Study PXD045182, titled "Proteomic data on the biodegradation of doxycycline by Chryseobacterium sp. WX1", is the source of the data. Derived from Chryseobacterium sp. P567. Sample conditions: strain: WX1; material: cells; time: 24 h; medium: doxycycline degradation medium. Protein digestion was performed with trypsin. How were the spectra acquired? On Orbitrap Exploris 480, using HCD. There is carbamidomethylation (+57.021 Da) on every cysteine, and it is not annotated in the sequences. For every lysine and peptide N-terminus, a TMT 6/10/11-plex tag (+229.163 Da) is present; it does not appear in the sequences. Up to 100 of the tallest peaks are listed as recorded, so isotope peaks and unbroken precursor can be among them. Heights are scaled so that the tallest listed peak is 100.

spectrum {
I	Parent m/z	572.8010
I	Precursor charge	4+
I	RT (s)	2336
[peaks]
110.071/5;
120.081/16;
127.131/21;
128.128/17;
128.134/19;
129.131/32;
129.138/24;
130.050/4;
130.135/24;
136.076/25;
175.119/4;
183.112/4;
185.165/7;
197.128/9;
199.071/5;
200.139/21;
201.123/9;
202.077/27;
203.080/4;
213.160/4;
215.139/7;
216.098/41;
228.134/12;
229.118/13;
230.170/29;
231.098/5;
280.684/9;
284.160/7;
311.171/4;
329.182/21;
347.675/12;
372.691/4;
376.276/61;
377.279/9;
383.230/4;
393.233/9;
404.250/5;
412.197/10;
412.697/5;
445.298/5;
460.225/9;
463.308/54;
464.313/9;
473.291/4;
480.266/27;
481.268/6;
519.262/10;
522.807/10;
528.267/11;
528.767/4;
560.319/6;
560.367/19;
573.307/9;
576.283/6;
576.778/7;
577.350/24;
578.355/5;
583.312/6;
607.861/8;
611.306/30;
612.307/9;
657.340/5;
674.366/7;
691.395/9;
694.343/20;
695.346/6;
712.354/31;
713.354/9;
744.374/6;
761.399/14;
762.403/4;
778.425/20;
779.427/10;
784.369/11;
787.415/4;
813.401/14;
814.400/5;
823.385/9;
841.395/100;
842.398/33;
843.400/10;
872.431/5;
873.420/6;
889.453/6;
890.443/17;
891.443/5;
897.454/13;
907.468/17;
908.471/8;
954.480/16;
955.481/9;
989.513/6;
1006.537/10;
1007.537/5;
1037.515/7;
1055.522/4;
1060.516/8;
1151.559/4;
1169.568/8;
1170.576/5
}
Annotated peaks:
127.131  tag reporter
128.128  tag reporter
128.134  tag reporter
129.131  tag reporter
129.138  tag reporter
130.135  tag reporter
136.076  Y immonium
185.165  IV-CO internal
197.128  IT-H2O internal
200.139  NI-CO internal
201.123  VE-CO internal
213.160  IV internal
215.139  IT internal
216.098  TN internal
228.134  NI internal
229.118  VE internal
230.170  intact tag
231.098  TE internal
311.171  ITN-H2O internal
329.182  ITN internal
376.276  y1
377.279  y1 iso1
393.233  b1
445.298  y2-H2O
463.308  y2
464.313  y2 iso1
480.266  b2
481.268  b2 iso1
560.319  y8 2+
577.350  y3
578.355  y3 iso1
583.312  a3
611.306  b3
612.307  b3 iso1
674.366  y4-NH3
691.395  y4
694.343  b4-H2O
695.346  b4-H2O iso1
712.354  b4
713.354  b4 iso1
761.399  y5-NH3
762.403  y5-NH3 iso1
778.425  y5
779.427  y5 iso1
813.401  a5
814.400  a5 iso1
823.385  b5-H2O
841.395  b5
842.398  b5 iso1
843.400  b5 iso2
889.453  y6-H2O
890.443  y6-NH3
891.443  y6-NH3 iso1
907.468  y6
908.471  y6 iso1
954.480  b6
955.481  b6 iso1
989.513  y7-NH3
1006.537  y7
1007.537  y7 iso1
1037.515  b7-H2O
1055.522  b7
1151.559  b8-H2O
1169.568  b8
1170.576  b8 iso1
Rank 1: YSMTEITNIVESNNSK
Est. probability: 99%
Modified residues: only the fixed ones | Molecular formula: C92[13C]8H164N22[15N]2O34S | Calculated mass: 2287.1772 Da | Precursor mass error: -1.0 ppm | Backbone bonds with an ion: 15 of 15 | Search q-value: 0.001 | Protein match: CBS domain-containing protein (EU348_18830, A0A411DS05) | Precursor neutral mass: 2287.175 Da | Order taken from the database: none